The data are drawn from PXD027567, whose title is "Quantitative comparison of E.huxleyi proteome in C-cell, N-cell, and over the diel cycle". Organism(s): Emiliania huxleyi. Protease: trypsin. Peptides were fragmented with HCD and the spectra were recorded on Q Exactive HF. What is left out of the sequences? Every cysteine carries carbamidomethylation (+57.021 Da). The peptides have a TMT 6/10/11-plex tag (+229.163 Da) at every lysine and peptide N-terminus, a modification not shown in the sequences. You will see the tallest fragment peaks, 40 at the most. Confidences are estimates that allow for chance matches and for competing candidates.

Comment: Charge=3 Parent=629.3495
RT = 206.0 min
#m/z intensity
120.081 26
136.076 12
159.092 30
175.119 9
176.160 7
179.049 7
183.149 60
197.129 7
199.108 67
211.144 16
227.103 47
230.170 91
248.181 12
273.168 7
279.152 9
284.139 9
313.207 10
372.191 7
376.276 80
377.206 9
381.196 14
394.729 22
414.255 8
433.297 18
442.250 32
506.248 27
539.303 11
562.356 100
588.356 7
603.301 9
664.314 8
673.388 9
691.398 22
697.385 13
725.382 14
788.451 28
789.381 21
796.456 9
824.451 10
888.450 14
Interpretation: M[+15.9949]EPWVPLPEWK 0.99
Mods: oxidation on M1
Formula: C85[13C]8H138N16[15N]2O21S
Theoretical neutral mass: 1885.0214 Da
Explained intensity: 81%
Precursor neutral mass: 1885.027 Da
Fragment matches:
  159.092 Imm-W
  183.149 PL-CO internal
  197.129 VP internal
  199.108 EP-CO internal
  211.144 PL internal
  227.103 EP internal
  230.170 cleaved tag
  273.168 y2-NH3²⁺
  284.139 PW internal
  376.276 y1
  377.206 b1
  394.729 y4²⁺
  442.250 b2-CH4SO
  506.248 b2
  539.303 b3-CH4SO
  562.356 y2
  603.301 b3
  673.388 y3-H2O
  691.398 y3
  725.382 b4-CH4SO
  788.451 y4
  789.381 b4
  824.451 b5-CH4SO
  888.450 b5